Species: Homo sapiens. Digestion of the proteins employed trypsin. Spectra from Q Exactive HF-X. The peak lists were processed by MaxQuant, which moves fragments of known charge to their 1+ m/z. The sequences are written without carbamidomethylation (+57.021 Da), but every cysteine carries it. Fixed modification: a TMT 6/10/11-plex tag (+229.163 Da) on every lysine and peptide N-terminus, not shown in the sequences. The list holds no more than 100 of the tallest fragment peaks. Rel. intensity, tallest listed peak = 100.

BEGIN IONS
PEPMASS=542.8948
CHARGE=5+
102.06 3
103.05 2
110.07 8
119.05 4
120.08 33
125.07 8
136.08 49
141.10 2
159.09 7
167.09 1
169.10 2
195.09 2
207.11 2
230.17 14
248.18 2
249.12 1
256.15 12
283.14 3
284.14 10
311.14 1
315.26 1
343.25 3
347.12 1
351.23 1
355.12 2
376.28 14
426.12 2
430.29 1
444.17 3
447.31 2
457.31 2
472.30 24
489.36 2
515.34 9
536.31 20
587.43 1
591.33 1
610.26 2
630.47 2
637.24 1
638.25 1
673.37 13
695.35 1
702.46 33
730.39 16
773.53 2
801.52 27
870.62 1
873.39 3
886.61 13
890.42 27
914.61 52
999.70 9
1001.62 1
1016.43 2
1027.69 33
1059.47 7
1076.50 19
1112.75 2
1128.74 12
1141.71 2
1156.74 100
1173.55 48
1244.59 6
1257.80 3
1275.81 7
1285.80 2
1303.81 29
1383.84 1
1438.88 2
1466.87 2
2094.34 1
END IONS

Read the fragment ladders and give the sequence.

The 5+ precursor ion, m/z 542.8948, has neutral mass 2709.438 Da.

The y ions, taken from the C-terminus, build up from water plus a proton (19.018):
y1 376.28: +357.26 = K(+229.16)
y2 536.31: +160.03 = C(+57.02)
y3 673.37: +137.06 = H
y4 730.39: +57.02 = G
y5 890.42: +160.03 = C(+57.02)
y6 1076.50: +186.08 = W
y7 1173.55: +97.05 = P
y8 1244.59: +71.04 = A
From the final y ion to the full peptide (MH+): 1465.85 = unidentified residues

b series, N-terminal end first, starting from the mass of a proton (1.007):
b1 587.43: +586.42 = K(+229.16) with the terminal +229.16
b2 702.46: +115.03 = D
b3 801.52: +99.06 = V
b4 914.61: +113.09 = L/I
b5 1027.69: +113.08 = L/I
b6 1156.74: +129.05 = E
b7 1303.81: +147.07 = F
b8 1466.87: +163.06 = Y

We match the spectrum to KDVLIEFYAPWCGHCK, calculated mass 2709.438 Da. Telling L from I takes more than these masses.

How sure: very strong, 99%
Fragment annotation:
102.06,imm(E)
110.07,imm(H)
120.08,imm(F)
136.08,imm(Y)
141.10,internal AP-28
159.09,imm(W)
167.09,internal GH-28
169.10,internal AP
195.09,internal GH
230.17,tag ion
256.15,internal PW-28
283.14,internal FY-28
284.14,internal PW
311.14,internal FY
347.12,internal WC
355.12,internal CGH
376.28,y1
444.17,internal PWC
536.31,y2
587.43,b1
638.25,internal PWCGH
673.37,y3
702.46,b2
730.39,y4
773.53,a3
801.52,b3
873.39,y5-17
886.61,a4
890.42,y5
914.61,b4
999.70,a5
1027.69,b5
1059.47,y6-17
1076.50,y6
1128.74,a6
1156.74,b6
1173.55,y7
1244.59,y8
1275.81,a7
1285.80,b7-18
1303.81,b7
1438.88,a8
1466.87,b8